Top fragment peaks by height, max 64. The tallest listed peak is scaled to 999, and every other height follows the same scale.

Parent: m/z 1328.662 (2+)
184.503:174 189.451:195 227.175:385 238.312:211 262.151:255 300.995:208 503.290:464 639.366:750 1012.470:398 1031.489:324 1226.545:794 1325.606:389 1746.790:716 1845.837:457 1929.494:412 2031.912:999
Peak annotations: 262.151 = y2 +SR, 503.290 = y5 +AGL, 1012.470 = y9, 1226.545 = y11 +DV, 1325.606 = y12 +V, 1746.790 = y15 +Q(deam)EY, 1845.837 = y16 +V, 2031.912 = y18 +GE, 227.175 = b2 +IL
First choice: ILVEGIGEVQ(deam)EYVDVC(cam)DYAAGLSR (prob. 0.85)
Explained intensity: 68%
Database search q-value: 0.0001
Source protein: Alpha-aminoadipic semialdehyde dehydrogenase (Aldh7a1, Q9DBF1)
Position in protein: 139-162

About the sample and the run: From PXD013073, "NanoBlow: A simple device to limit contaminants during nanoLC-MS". The specimen is from Mus musculus. Experimental condition: material: brain tryptic digest; dose: 100 ng peptide injected. Peptides were produced with trypsin as the protease. Instrument: Q Exactive (fragmentation by HCD).